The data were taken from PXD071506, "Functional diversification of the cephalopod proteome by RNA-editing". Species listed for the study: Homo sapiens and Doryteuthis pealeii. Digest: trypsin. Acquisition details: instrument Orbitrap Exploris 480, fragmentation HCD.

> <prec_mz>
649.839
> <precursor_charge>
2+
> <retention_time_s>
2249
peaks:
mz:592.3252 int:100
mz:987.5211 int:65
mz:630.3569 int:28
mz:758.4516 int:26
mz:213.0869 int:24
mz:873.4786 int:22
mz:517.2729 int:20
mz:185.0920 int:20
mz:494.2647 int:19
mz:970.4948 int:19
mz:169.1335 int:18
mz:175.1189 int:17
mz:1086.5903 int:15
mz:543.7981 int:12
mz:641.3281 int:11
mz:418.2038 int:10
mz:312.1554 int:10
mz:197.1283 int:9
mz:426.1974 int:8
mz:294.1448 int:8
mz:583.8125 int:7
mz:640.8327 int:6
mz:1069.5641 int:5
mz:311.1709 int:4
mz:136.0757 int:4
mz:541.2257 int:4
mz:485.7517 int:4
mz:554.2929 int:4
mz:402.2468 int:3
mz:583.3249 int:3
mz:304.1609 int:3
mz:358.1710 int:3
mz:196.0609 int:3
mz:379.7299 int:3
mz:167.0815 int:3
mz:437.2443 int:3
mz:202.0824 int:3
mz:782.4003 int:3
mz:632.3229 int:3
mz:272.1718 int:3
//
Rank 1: DPVNDKLVNER
Estimated confidence: 99%
Modifications: none
Formula: C54H91N17O20
Calculated mass: 1297.6626 Da
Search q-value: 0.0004
Fragment annotation: int(PV-28) 169.1335 | y1 175.1189 | a2 185.0920 | int(PV) 197.1283 | b2 213.0869 | b3-18 294.1448 | y2 304.1609 | int(PVN) 311.1709 | b3 312.1554 | int(NDK) 358.1710 | y6^2 379.7299 | y3 418.2038 | b4 426.1974 | y7^2 437.2443 | y8-17^2 485.7517 | y8^2 494.2647 | y4 517.2729 | b5 541.2257 | y9^2 543.7981 | int(PVNDK) 554.2929 | y10-18^2 583.3249 | y10-17^2 583.8125 | y10^2 592.3252 | y5 630.3569 | prec-18^2 640.8327 | prec-17^2 641.3281 | y6 758.4516 | b7 782.4003 | y7 873.4786 | y8-17 970.4948 | y8 987.5211 | y9-17 1069.5641 | y9 1086.5903